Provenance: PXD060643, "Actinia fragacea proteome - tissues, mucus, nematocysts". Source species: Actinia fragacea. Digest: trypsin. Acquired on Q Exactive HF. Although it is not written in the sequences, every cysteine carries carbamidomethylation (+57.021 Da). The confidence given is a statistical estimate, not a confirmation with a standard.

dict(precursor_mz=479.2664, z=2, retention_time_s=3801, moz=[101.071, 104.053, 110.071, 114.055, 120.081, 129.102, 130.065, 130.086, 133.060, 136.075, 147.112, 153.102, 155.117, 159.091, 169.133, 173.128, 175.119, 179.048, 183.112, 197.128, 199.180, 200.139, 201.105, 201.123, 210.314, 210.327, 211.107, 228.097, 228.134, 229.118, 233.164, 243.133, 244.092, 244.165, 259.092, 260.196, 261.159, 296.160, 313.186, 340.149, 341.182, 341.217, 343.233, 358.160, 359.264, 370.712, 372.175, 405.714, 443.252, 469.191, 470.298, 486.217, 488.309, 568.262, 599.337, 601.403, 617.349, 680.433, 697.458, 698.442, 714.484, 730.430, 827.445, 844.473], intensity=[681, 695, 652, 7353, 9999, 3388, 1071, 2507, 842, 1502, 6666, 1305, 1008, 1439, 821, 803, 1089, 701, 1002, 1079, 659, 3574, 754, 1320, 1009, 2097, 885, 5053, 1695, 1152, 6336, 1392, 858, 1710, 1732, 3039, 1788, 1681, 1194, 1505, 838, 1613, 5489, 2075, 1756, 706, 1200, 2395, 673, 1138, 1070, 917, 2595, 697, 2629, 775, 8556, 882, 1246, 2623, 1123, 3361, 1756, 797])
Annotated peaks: y1 = 147.112 | y2 = 260.196 | y3 = 359.264 | y4 = 488.309 | y5 = 617.349 | y6 = 730.430 | y7 = 844.473 | b1 = 114.055 | b2 = 228.097 | b3 = 341.182 | y1-H2O = 129.102 | y1-NH3 = 130.086 | y4-H2O = 470.298 | y5-H2O = 599.337 | y7-NH3 = 827.445 | a3 = 313.186 | int EEV-H2O = 340.149 | int EEV = 358.160 | int IEE = 372.175 | int NIEE = 486.217
Peptide call: (ac)-ANIEEVLK
Chance of being right: 0.99
Close rivals: none in contention
Modified residues: acetylation on the N-terminus
Calculated monoisotopic mass: 956.5179 Da
Mass error: +0.4 ppm
Matched intensity: 44%
Cleavages seen: 7 of 7
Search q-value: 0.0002
Source protein: Uncharacterized protein LOC116295668 (LOC116295668, A0A6P8HVQ5)
Protein positions: 2-9
Precursor neutral mass: 956.518 Da
Residues the ladder does not order: none